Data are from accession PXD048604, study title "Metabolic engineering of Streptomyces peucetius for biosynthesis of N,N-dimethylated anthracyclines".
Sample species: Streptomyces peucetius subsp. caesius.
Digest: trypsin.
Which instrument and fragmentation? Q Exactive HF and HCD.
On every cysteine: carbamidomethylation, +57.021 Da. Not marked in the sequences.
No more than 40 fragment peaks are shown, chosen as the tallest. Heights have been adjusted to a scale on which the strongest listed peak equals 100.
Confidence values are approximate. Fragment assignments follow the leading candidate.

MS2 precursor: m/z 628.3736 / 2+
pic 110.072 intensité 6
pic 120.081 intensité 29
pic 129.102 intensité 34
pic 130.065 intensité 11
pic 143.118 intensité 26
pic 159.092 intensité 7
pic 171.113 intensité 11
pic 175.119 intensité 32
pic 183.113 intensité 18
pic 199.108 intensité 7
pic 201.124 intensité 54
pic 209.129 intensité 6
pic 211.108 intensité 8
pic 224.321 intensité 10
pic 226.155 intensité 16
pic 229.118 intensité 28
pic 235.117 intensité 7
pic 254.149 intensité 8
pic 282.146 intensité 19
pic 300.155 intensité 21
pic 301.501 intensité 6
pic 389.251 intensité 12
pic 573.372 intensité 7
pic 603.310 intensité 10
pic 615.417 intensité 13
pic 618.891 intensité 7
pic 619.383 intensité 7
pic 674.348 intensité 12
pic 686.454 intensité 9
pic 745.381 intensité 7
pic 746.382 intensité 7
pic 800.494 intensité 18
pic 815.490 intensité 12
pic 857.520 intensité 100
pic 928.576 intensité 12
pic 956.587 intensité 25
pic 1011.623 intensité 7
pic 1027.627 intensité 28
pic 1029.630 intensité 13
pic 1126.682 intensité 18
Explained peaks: 143.118 [internal-VA-28], 171.113 [internal-VA], 175.119 [y1], 201.124 [a2], 211.108 [b2-18], 229.118 [b2], 282.146 [b3-18], 300.155 [b3], 389.251 [y3], 615.417 [y5], 800.494 [y7], 857.520 [y8], 956.587 [y9], 1027.627 [y10]
Hits:
1) EVAVGGQLLTLR | 0.99
Mods: none
Elemental formula: C55H98N16O17
Precursor mass error: +2.4 ppm
Explained intensity: 57%
Backbone bonds with an ion: 7 of 11
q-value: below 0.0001
Source protein: tetrahydrofolate synthase (OGH68_11900, A0ABY6I5K8)
Protein positions: 301-312
Species: Streptomyces peucetius
Precursor neutral mass: 1254.733 Da
Residues whose order the peaks leave open: E1-V2, G6-Q7, T10-L11